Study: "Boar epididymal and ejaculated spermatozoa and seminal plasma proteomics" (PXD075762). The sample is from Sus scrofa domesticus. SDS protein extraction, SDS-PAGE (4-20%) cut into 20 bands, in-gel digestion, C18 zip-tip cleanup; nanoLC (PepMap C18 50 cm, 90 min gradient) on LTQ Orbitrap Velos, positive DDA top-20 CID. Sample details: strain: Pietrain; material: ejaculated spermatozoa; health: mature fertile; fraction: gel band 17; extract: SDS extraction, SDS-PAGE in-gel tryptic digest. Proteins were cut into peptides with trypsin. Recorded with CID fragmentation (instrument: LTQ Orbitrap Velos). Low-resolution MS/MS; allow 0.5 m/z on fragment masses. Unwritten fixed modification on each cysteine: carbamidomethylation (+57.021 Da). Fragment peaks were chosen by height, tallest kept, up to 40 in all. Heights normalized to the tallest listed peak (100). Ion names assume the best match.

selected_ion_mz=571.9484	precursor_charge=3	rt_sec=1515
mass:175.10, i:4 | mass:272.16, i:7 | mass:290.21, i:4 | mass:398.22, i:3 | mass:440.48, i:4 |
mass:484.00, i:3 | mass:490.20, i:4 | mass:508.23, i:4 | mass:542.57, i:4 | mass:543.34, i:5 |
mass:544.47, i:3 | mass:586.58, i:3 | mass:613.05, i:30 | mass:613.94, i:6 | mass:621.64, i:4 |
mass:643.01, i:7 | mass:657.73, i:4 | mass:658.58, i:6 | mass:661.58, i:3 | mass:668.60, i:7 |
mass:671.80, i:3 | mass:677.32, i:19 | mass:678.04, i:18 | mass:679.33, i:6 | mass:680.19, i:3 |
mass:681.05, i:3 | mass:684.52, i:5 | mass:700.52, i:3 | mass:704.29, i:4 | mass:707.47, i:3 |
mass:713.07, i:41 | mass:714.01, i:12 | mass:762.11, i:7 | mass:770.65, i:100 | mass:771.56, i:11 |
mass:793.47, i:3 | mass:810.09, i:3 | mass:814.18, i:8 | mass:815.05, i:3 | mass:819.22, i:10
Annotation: b2 (175.10), b3 (290.21), y8²⁺ (440.48), b5 (490.20), y5 (542.57), y11²⁺ (613.05), y12²⁺ (677.32), y6 (679.33), y6+i (680.19), b13²⁺ (707.47), y13²⁺ (713.07), y14²⁺ (770.65)
Candidate: SSDAESEESLHKLGPK
Confidence: confident
Chemical formula: C71H116N20O29 | Precursor mass error: +1.0 ppm | Cleavages seen: 8 of 15 | Measured neutral mass: 1712.823 Da | Residues the ladder does not order: S6-E8, S9-L10, K12-L13, G14-K16